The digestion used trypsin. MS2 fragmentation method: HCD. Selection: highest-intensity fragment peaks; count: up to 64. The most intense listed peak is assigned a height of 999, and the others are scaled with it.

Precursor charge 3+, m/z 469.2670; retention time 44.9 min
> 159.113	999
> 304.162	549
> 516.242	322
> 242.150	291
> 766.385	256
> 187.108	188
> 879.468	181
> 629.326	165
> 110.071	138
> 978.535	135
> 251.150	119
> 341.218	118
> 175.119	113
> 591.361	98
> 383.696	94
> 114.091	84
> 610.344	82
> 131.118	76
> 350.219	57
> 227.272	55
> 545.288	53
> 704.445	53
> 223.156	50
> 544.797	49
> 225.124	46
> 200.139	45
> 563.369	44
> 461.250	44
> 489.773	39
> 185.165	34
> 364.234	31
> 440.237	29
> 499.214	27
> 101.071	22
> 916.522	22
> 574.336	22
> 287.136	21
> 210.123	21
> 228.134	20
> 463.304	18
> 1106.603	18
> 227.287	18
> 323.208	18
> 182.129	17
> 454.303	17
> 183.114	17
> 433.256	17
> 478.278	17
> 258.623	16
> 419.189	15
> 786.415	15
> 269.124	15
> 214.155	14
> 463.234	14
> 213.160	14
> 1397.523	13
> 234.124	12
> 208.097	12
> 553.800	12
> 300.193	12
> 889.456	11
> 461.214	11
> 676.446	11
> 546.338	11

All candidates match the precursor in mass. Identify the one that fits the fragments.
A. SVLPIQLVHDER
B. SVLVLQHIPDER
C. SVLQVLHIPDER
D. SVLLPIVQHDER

SVLQVLHIPDER, candidate C. b and y ions that find a matching peak: 8 for A, 13 for B, 17 for C and 8 for D.

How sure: 99%
Assigned peaks: 101.071 imm. Q, 110.071 imm. H, 159.113 a(2), 175.119 y(1), 185.165 internal VL-CO, 187.108 b(2), 200.139 internal QV-CO, 213.160 internal VL, 214.155 internal LQ-CO, 223.156 internal LH-CO, 228.134 internal QV, 242.150 internal LQ, 251.150 internal LH, 258.623 y(4)++, 287.136 y(2)-NH3, 300.193 b(3), 304.162 y(2), 341.218 internal VLQ, 350.219 internal VLH, 364.234 internal LHI, 383.696 y(6)++, 419.189 y(3), 440.237 y(7)++, 454.303 internal LQVL, 463.234 internal HIPD, 463.304 internal VLHI, 478.278 internal QVLH, 489.773 y(8)++, 499.214 y(4)-NH3, 516.242 y(4), 544.797 y(9)-H2O++, 545.288 y(9)-NH3++, 553.800 y(9)++, 610.344 y(10)++, 629.326 y(5), 766.385 y(6), 879.468 y(7), 978.535 y(8), 1106.603 y(9)